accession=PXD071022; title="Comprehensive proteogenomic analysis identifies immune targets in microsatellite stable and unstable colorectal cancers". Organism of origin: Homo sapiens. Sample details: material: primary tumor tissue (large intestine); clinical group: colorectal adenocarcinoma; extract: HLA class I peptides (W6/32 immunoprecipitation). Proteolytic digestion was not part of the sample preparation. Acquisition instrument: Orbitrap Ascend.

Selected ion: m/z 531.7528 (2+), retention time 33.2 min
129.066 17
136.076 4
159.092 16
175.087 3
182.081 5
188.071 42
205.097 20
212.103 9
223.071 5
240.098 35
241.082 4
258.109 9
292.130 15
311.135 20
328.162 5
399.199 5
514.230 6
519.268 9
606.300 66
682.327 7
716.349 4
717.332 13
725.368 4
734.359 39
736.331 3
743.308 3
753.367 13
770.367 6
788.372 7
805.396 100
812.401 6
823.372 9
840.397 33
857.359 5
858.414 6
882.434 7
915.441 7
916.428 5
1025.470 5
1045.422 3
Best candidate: EQAQSRASW
Probability: 99%
Not ruled out: none in contention
Calculated mass: 1061.4890 Da
Mass error: +1.9 ppm
Protein: Rap guanine nucleotide exchange factor 2 (RAPGEF2, Q9Y4G8)
Position in protein: 1318-1326
Organism: Homo sapiens
Neutral mass: 1061.491 Da
Peak assignments:
129.066 17 n/a
136.076 4 n/a
159.092 16 imm W
175.087 3 n/a
182.081 5 n/a
188.071 42 n/a
205.097 20 y1
212.103 9 n/a
223.071 5 n/a
240.098 35 b2-H2O
241.082 4 b2-NH3
258.109 9 b2
292.130 15 y2
311.135 20 b3-H2O
328.162 5 internal QAQ
399.199 5 n/a
514.230 6 n/a
519.268 9 y4
606.300 66 y5
682.327 7 b6-H2O
716.349 4 y6-H2O
717.332 13 y6-NH3
725.368 4 n/a
734.359 39 y6
736.331 3 n/a
743.308 3 n/a
753.367 13 b7-H2O
770.367 6 n/a
788.372 7 y7-NH3
805.396 100 y7
812.401 6 n/a
823.372 9 n/a
840.397 33 b8-H2O
857.359 5 n/a
858.414 6 b8
882.434 7 n/a
915.441 7 y8-H2O
916.428 5 y8-NH3
1025.470 5 n/a
1045.422 3 n/a